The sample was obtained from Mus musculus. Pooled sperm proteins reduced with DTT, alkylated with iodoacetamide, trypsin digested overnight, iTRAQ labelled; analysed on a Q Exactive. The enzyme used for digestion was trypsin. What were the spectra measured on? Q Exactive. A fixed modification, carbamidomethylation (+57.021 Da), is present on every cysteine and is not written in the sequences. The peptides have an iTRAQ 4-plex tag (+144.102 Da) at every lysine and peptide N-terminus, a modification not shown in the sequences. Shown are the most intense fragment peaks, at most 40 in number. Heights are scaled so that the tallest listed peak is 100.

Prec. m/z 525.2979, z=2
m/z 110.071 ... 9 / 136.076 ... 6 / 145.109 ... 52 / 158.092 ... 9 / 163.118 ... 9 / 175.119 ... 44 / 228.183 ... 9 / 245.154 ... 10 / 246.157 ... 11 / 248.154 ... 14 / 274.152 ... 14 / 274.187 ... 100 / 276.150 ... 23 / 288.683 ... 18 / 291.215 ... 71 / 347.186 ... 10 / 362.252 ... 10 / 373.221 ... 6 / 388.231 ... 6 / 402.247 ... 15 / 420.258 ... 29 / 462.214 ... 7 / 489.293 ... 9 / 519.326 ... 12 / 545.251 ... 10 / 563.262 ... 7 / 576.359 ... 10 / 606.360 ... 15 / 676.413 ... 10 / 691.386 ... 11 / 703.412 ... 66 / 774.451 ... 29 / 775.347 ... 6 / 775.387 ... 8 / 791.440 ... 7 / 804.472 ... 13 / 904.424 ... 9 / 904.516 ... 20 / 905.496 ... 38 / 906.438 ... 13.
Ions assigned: intact tag at 145.109, a1 at 248.154, y1-NH3 at 274.187, b1 at 276.150, y1 at 291.215, b2 at 347.186, y2-H2O at 402.247, y2 at 420.258, y3 at 519.326, y4 at 606.360, y5 at 703.412, y6 at 774.451
Candidates:
  MAPSVEK 0.99
Explained intensity: 56%
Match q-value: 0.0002
Protein match: Cytoplasmic dynein 1 heavy chain 1 (Dync1h1, Q9JHU4)
Measured neutral mass: 1048.581 Da
Stretches of unproven order: none